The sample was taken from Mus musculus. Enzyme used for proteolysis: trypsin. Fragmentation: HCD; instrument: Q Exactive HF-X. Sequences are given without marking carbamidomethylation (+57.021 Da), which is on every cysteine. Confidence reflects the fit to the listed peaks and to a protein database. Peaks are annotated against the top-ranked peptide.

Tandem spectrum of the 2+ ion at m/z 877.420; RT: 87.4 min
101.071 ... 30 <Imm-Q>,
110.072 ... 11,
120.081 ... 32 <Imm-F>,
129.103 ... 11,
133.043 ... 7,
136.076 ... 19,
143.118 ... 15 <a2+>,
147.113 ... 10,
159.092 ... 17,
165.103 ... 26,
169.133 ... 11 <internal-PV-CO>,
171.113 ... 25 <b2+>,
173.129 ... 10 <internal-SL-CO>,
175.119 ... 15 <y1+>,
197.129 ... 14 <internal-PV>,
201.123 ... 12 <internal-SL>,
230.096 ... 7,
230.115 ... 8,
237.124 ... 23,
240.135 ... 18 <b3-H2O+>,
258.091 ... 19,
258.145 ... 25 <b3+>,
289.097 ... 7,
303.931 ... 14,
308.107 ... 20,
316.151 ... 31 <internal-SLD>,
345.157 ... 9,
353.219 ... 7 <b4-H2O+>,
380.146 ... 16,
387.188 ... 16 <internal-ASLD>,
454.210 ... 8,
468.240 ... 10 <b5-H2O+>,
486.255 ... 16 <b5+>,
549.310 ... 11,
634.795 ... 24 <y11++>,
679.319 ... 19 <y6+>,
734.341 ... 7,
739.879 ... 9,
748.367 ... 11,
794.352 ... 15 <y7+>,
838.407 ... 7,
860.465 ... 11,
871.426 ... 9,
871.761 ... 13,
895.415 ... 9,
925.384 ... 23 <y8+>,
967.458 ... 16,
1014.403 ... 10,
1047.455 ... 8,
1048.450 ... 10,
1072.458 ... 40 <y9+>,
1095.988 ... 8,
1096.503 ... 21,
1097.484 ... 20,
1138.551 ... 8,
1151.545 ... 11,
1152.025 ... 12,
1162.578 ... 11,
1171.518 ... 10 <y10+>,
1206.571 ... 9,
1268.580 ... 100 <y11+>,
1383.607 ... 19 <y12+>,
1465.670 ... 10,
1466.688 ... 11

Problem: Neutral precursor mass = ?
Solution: 1752.825 Da, from (m/z − 1.00728) × 2.

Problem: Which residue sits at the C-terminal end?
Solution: R = arginine.

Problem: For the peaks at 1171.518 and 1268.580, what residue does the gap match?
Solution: Spacing 97.062 -> proline (P), residue mass 97.053.

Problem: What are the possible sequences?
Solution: VASLDPVFMDSQSMAR (99%)